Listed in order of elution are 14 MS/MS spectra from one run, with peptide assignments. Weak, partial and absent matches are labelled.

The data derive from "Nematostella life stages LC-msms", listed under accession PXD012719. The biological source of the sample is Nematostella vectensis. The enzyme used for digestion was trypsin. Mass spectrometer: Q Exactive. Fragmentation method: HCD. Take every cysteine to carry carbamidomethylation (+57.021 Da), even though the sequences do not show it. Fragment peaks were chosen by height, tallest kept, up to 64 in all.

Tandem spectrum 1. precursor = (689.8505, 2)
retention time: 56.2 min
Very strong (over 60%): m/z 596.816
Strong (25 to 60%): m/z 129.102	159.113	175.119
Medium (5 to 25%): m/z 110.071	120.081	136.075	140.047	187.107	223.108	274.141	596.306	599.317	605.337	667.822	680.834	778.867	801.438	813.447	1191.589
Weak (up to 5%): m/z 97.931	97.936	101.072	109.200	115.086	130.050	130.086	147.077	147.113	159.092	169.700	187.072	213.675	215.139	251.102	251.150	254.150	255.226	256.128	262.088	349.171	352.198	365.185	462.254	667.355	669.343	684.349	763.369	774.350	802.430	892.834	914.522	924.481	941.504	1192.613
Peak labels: {"y1 +K": 147.113, "y3 +SD": 349.171, "y4 +L": 462.254, "y5 +H": 599.317, "y7 +TI": 813.447, "y8 +Q": 941.504, "y10 +SY": 1191.589, "y10++": 596.306, "b2 +SV": 187.107, "b3 +S": 274.141, "y1-H2O": 129.102, "y1-NH3": 130.086, "y8-NH3": 924.481, "b3-H2O": 256.128, "a2": 159.113, "parent-NH3++": 680.834, "internal TIH": 352.198, "immonium Q": 101.072, "immonium H": 110.071, "immonium Y": 136.075}
Proposed peptides: {"SVSYQTIHLSDK isolated at M+1": "probable, 90%"}
Theoretical neutral mass: 1376.6936 Da
Bond coverage: 8 of 11
Residues the ladder does not order: S1-V2, T6-I7, S10-D11

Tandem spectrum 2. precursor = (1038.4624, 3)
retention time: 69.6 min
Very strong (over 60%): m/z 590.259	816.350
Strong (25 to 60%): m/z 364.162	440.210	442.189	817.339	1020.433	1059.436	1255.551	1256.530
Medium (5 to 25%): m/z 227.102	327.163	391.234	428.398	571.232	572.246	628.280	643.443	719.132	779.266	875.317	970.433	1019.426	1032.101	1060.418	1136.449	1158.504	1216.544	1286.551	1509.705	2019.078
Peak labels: {"y3 +CGK": 364.162, "y5 +PE": 590.259, "y7 +PE": 816.350, "y9 +NE": 1059.436, "y10 +V": 1158.504, "y11 +P": 1255.551, "y11++": 628.280, "b8": 970.433, "y5-H2O": 572.246, "y19-NH3++": 1019.426, "b2-NH3": 227.102, "parent-NH3+++": 1032.101, "internal PTQ": 327.163, "internal EPVN": 440.210, "internal PTQD": 442.189, "internal PTQDE": 571.232}
Proposed peptides: {"DKSNNPWQSGTAPTQDEPVNEPEPECGK isolated at M+2": "probable, 90%"}
Theoretical neutral mass: 3110.3523 Da
Bond coverage: 7 of 27
Protein match: Protein CDV3 homolog (NEMVEDRAFT_v1g244991, A7SFV4)
Residues the ladder does not order: D1-Q8, S9-E17, N20-E21, P22-E23, P24-E25, C26-K28

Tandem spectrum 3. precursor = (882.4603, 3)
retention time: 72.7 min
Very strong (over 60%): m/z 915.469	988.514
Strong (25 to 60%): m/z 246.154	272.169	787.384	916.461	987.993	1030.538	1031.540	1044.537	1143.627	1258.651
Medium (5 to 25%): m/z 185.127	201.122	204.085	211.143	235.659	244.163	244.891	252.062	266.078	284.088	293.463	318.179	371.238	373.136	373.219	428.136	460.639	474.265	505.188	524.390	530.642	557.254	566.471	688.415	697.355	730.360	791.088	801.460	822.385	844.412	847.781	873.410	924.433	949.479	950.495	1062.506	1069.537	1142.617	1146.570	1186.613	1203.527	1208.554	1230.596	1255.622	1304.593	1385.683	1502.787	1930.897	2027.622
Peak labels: {"y2 +AR": 246.154, "y6": 730.360, "y7 +G": 787.384, "y8 +H": 924.433, "y12++": 697.355, "y17++": 987.993, "y18++ +L": 1044.537, "y22++": 1230.596, "b2 +IA": 185.127, "b6": 557.254, "b18-NH3++": 949.479, "internal QDE": 373.136}
Proposed peptides: {"IAAGEDLPLKQDEVQLHGHAFEAR isolated at M+1": "probable, 90%"}
Theoretical neutral mass: 2643.3405 Da
Bond coverage: 8 of 23
Protein match: Methylcrotonoyl-CoA carboxylase subunit alpha, mitochondrial (NEMVEDRAFT_v1g162924, A7RUP0)
Residues the ladder does not order: I1-A2, A3-D6, P8-D12, E13-L16, H19-E22, A23-R24

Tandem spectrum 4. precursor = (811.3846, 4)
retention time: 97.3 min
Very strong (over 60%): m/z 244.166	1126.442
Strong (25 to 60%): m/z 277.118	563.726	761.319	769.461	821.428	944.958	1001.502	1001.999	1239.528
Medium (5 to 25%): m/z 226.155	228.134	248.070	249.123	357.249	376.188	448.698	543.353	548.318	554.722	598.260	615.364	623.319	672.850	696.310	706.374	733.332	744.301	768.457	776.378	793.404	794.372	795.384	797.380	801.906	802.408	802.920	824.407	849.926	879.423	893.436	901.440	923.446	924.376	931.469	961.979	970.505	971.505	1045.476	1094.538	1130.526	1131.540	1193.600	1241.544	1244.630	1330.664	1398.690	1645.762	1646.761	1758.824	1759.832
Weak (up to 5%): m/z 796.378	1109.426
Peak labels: {"y2 +PK": 244.166, "y3 +I": 357.249, "y5 +SV": 543.353, "y9": 931.469, "y10 +Y": 1094.538, "y11 +V": 1193.600, "y12 +H": 1330.664, "y15++ +PTL": 821.428, "y16++ +C": 901.440, "y17++ +S": 944.958, "y18++ +I": 1001.502, "b6": 598.260, "b7 +Y": 761.319, "b8 +Y": 924.376, "b10 +SD": 1126.442, "b10++": 563.726, "b11 +I": 1239.528, "b22++": 1241.544, "y2-H2O": 226.155, "b7-NH3": 744.301, "b10-NH3": 1109.426, "b10-H2O++": 554.722, "internal SC": 248.070, "internal PTLHV": 548.318, "y18++ M+1": 1001.999}
Proposed peptides: {"SATHSNYYSDIISCPTLHVYGDTDSVIPK isolated at M+2": "confident, 99%"}
Theoretical neutral mass: 3239.5081 Da
Bond coverage: 16 of 28
Protein match: Serine hydrolase domain-containing protein (NEMVEDRAFT_v1g210684, A7SDP4)
Residues the ladder does not order: S1-N6, S9-D10, P15-L17, G21-D22, T23-D24, S25-V26, P28-K29

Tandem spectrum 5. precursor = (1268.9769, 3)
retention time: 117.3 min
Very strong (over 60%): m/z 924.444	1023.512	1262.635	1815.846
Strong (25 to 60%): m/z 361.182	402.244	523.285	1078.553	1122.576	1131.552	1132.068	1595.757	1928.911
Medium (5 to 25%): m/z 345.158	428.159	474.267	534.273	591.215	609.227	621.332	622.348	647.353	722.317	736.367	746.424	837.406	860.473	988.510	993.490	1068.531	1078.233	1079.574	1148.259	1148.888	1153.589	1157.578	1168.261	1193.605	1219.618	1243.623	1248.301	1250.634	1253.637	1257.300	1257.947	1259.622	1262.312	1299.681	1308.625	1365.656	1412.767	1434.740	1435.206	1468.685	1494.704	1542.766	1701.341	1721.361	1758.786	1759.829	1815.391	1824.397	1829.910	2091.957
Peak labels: {"y4": 402.244, "y10": 1079.574, "y12 +GY": 1299.681, "y13 +L": 1412.767, "y22++": 1259.622, "b3 +MNV": 345.158, "b29++": 1701.341, "y22-H2O++": 1250.634, "y25-NH3++": 1434.740, "y30-NH3++": 1721.361, "b10-H2O": 1153.589, "b21-H2O++": 1243.623, "parent-H2O+++": 1262.312, "parent-NH3+++": 1262.635}
Proposed peptides: {"MNVPESFLPRNMNANLRMQFLGYHLNIAEVGAR isolated at M+2": "unlikely, 35%", "MNVPESFLPRN(deam)MNANLRMQFLGYHLNIAEVGAR isolated at M+1": "unlikely, 15%", "MNVPESFLPRNMN(deam)ANLRMQFLGYHLNIAEVGAR isolated at M+1": "unlikely, 5%", "something unlisted": "possible, 45%"}

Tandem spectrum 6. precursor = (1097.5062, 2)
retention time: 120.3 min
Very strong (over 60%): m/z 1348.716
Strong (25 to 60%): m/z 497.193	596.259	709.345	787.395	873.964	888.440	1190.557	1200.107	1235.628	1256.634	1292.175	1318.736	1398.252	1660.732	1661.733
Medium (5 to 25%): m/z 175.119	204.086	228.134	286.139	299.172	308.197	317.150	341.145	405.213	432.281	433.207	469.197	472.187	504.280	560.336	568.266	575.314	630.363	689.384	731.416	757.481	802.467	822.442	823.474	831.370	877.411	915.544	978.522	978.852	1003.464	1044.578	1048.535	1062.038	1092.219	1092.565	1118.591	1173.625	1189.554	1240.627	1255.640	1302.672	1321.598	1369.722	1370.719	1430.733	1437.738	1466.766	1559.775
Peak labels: {"y1 +R": 175.119, "y4 +EVT": 504.280, "y5 +A": 575.314, "y7 +PD": 787.395, "y8 +T": 888.440, "y14": 1660.732, "b9": 1003.464, "b10 +W": 1189.554, "b10 M+1": 1190.557, "y14 M+1": 1661.733}
Proposed peptides: {"VDLGFPDQMWDTPDAEVTR isolated at M+2": "probable, 85%", "something unlisted": "unlikely, 15%"}
Theoretical neutral mass: 2190.9892 Da
Bond coverage: 8 of 18
Protein match: DUF3456 domain-containing protein (NEMVEDRAFT_v1g214058, A7SLC4)
Residues the ladder does not order: V1-F5, P6-M9, P13-D14, E16-T18

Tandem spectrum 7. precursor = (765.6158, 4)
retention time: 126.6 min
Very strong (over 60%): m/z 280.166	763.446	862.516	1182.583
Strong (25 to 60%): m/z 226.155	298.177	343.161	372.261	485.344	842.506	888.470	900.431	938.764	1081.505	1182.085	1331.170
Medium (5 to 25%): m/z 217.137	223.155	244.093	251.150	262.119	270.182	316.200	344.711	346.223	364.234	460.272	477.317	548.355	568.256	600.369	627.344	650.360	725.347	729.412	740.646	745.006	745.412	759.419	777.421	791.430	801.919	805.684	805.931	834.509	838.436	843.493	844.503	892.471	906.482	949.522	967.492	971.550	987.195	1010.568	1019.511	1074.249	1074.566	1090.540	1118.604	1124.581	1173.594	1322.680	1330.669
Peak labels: {"y4": 460.272, "y7 +DAL": 759.419, "y8 +E": 888.470, "y9 +M": 1019.511, "y10 +A": 1090.540, "b3 +LND": 343.161}
Proposed peptides: {"LNDIPTPCRDQWGNGLMAMEDALALEK isolated at M+1": "possible, 45%", "LNDIPTPCRDQWGN(deam)GLMAMEDALALEK": "unlikely, 10%", "something unlisted": "possible, 45%"}

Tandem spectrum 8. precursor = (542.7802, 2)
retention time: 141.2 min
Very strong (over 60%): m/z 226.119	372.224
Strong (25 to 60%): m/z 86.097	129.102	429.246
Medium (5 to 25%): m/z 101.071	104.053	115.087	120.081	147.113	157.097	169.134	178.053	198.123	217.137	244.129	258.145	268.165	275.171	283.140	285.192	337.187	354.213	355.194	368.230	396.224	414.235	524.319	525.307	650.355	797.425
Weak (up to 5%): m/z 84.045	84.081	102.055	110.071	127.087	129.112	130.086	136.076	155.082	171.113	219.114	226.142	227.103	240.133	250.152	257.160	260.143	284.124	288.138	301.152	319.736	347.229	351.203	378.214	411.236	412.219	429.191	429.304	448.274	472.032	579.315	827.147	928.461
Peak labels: {"y1 +K": 147.113, "y3 +SI": 347.229, "y4 +T": 448.274, "y5 +M": 579.315, "y6 +A": 650.355, "y7 +F": 797.425, "y8 +M": 928.461, "b1 +(carb)-I": 157.097, "b2 +M": 288.138, "y1-NH3": 130.086, "a1": 129.102, "a2": 260.143, "immonium K-NH3": 84.081, "immonium L/I": 86.097, "immonium M": 104.053, "immonium F": 120.081}
Proposed peptides: {"(carb)-IMFAMTSIK": "likely, 75%", "something unlisted": "unlikely, 25%"}

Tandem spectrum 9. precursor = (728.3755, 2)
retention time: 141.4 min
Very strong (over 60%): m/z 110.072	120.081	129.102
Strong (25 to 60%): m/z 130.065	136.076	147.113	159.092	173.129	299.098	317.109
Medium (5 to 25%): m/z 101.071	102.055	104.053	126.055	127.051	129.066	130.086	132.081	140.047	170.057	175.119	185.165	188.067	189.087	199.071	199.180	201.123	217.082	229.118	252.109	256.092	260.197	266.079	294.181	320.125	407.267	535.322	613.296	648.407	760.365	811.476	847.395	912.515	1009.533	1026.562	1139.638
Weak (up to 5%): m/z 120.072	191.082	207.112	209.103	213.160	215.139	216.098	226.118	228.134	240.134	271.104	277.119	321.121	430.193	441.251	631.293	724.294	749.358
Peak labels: {"y1 +K": 147.113, "y2 +L": 260.197, "y3 +F": 407.267, "y4 +Q": 535.322, "y5 +L": 648.407, "y6 +Y": 811.476, "y7 +T": 912.515, "y8 +N": 1026.562, "y9 +L": 1139.638, "b2 +(carb)-GS": 188.067, "b3 +E": 317.109, "b4 +L": 430.193, "y1-H2O": 129.102, "y1-NH3": 130.086, "y8-NH3": 1009.533, "b2-H2O": 170.057, "b3-H2O": 299.098, "internal SE-CO": 189.087, "internal SE-H2O": 199.071, "internal NT": 216.098, "internal SE": 217.082, "internal LN": 228.134, "immonium Q": 101.071, "immonium E": 102.055, "immonium F": 120.081, "immonium Y": 136.076}
Proposed peptides: {"(carb)-GSELNTYLQFLK": "likely, 80%", "something unlisted": "unlikely, 20%"}

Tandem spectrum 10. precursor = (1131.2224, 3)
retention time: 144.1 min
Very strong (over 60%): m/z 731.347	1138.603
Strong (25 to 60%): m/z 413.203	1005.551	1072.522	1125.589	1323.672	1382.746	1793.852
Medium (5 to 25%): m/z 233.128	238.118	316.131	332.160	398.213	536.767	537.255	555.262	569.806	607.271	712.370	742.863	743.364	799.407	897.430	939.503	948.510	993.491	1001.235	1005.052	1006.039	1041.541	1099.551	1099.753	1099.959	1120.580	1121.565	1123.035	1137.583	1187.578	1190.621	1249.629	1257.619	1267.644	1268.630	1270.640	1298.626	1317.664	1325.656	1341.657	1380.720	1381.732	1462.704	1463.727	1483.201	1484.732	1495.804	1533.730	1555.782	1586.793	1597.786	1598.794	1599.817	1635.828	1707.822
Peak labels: {"y6": 712.370, "y10": 1187.578, "y12 +FQ": 1462.704, "y13 +A": 1533.730, "y15 +PY": 1793.852, "y15++": 897.430, "b4": 398.213, "b7 +FAD": 731.347, "b10 +PPF": 1072.522, "b10++": 536.767, "b12 +PV": 1268.630, "b14 +TD": 1484.732, "b14++": 742.863, "b15 +I": 1597.786, "b15++": 799.407, "y11-NH3": 1298.626, "internal PYA": 332.160, "internal PVTD": 413.203, "b14++ M+1": 743.364, "b15 M+1": 1598.794}
Proposed peptides: {"RPGSFADPPFPVTDIPYAFQFDNVSTMFVK isolated at M+1": "probable, 90%"}
Theoretical neutral mass: 3389.6431 Da
Bond coverage: 10 of 29
Protein match: Peptidase M16 C-terminal domain-containing protein (NEMVEDRAFT_v1g246739, A7SQB7)
Residues the ladder does not order: R1-S4, F5-D7, P8-F10, P11-V12, T13-D14, P16-Y17, F19-Q20, F21-V24, S25-K30

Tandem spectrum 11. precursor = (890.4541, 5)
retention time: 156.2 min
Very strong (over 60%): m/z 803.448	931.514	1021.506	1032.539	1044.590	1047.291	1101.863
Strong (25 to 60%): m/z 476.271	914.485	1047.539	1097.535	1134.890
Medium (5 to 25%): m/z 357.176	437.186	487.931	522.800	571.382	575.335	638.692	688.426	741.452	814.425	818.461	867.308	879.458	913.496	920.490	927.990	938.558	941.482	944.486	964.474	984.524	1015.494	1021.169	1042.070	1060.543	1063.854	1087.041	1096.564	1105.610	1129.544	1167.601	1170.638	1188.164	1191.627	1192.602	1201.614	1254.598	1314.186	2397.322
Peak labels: {"y4": 476.271, "y5 +V": 575.335, "y6 +I": 688.426, "y7 +D": 803.448, "y8 +Q": 931.514, "y9 +I": 1044.590, "y9++": 522.800, "y24++": 1314.186, "b29+++": 1101.863, "b30+++ +V": 1134.890, "y8-H2O": 913.496, "y8-NH3": 914.485, "y22-H2O++": 1191.627, "b17-NH3++": 1015.494, "internal LQD": 357.176}
Proposed peptides: {"NMNANLRM(ox)QFLGYHLNIAEVGARMEGLQDVIQDIVSEIK isolated at M+2": "unlikely, 30%", "NM(ox)NANLRMQFLGYHLNIAEVGARMEGLQDVIQDIVSEIK isolated at M+2": "unlikely, 15%", "something unlisted": "possible, 55%"}

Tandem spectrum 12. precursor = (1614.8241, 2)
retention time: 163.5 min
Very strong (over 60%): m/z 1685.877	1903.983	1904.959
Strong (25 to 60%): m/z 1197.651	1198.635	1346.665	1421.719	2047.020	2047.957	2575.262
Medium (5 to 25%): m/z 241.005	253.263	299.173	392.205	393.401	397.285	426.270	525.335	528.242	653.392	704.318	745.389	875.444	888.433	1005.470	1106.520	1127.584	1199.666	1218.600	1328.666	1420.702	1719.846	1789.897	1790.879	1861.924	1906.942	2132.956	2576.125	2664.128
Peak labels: {"y6": 745.389, "y8 +EM": 1005.470, "y9 +T": 1106.520, "y14": 1719.846, "y15 +A": 1790.879, "y16 +A": 1861.924, "y17 +W": 2047.957, "y22": 2575.262, "b4": 426.270, "b5 +V": 525.335, "b6 +Q": 653.392, "b13-NH3": 1420.702, "internal AQV": 299.173}
Proposed peptides: {"IIAQVQPMEAVWAACLVQLTEMQQ(deam)EALR isolated at M+1": "possible, 40%", "IIAQVQPMEAVWAACLVQLTEMQ(deam)QEALR isolated at M+1": "unlikely, 35%", "IIAQVQPMEAVWAACLVQLTEMQQEALR isolated at M+2": "unlikely, 10%", "IIAQVQPMEAVWAACLVQ(deam)LTEMQQEALR isolated at M+1": "unlikely, 5%"}
Protein match: Importin-5 (NEMVEDRAFT_v1g235624, A7SKV7)

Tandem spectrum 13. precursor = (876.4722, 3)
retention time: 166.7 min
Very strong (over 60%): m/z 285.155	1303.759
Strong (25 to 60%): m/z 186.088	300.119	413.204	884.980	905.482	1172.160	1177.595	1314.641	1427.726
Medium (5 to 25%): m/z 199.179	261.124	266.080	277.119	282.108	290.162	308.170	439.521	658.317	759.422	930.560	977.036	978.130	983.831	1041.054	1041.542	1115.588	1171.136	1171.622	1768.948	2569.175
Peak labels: {"y10": 1177.595, "y11 +H": 1314.641, "y12 +I": 1427.726, "y15 +N(deam)LI": 1768.948, "y15++": 884.980, "y17++ +AI": 977.036, "y18++ +E": 1041.542, "y20++ +LF": 1171.622, "b2 +NA": 186.088, "b3 +V": 285.155, "internal FE": 277.119}
Proposed peptides: {"NAVLFEAIN(deam)LIIHMDSDQSLLIR isolated at M+1": "probable, 90%"}
Theoretical neutral mass: 2625.3836 Da
Bond coverage: 8 of 22
Protein match: AP-2 complex subunit alpha (NEMVEDRAFT_v1g236331, A7RH33)
Residues the ladder does not order: N1-A2, L4-F5, A7-I8, N9-I11, M14-R23

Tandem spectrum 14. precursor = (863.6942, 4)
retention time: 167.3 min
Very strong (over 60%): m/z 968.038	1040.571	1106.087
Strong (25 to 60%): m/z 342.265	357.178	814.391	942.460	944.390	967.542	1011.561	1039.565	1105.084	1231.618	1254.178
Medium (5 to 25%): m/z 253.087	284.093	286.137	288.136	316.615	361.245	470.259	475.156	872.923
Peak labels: {"y3 +LTK": 361.245, "y17++": 967.542, "y19++ +GS": 1039.565, "y20++ +M": 1105.084, "b3 +GLD": 286.137, "b4 +A": 357.178, "b5 +I": 470.259, "internal QDAC": 475.156, "y17++ M+1": 968.038}
Proposed peptides: {"GLDAIQDACPSLMGSPEQVIHGIAEITWVLTK isolated at M+2": "possible, 60%", "something unlisted": "possible, 40%"}